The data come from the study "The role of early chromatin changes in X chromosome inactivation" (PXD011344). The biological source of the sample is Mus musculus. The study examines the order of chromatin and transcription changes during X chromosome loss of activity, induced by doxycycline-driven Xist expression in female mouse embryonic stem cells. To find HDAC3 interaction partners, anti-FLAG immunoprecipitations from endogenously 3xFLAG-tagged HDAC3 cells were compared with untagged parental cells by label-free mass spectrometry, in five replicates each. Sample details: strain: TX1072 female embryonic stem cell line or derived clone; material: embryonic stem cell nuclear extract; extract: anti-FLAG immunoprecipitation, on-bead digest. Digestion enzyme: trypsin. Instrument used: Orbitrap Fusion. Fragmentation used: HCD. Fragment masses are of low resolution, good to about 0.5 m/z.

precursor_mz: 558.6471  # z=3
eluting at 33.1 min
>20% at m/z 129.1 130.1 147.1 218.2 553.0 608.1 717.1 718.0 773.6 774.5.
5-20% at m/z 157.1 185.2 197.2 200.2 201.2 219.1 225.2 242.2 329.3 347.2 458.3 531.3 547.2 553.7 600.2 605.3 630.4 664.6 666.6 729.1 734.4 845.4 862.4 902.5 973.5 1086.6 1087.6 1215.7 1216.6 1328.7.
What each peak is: 129.1: y1-H2O+, 147.1: y1+, 200.2: y2-H2O+, 218.2: y2+, 225.2: b2-NH3+, 242.2: b2+, 329.3: y3-H2O+, 347.2: y3+, 531.3: y5+ or b5+, 553.0: precursor-H2O+++, 608.1: b11++, 630.4: y6+, 664.6: b12++, 666.6: y12++, 717.1: y13++, 729.1: b13++, 773.6: y14++
Top hit: KLTGMERDLVAIEAK
Est. probability: 99%
Modifications: none | Elemental formula: C72H128N20O23S | Calculated mass: 1672.9182 Da | Explained intensity: 64% | Bond coverage: 8 of 14 | Protein: Spectrin beta chain, non-erythrocytic 1 (Sptbn1, Q62261) | Neutral mass: 1672.919 Da | Order taken from the database: G4-L9, V10-A11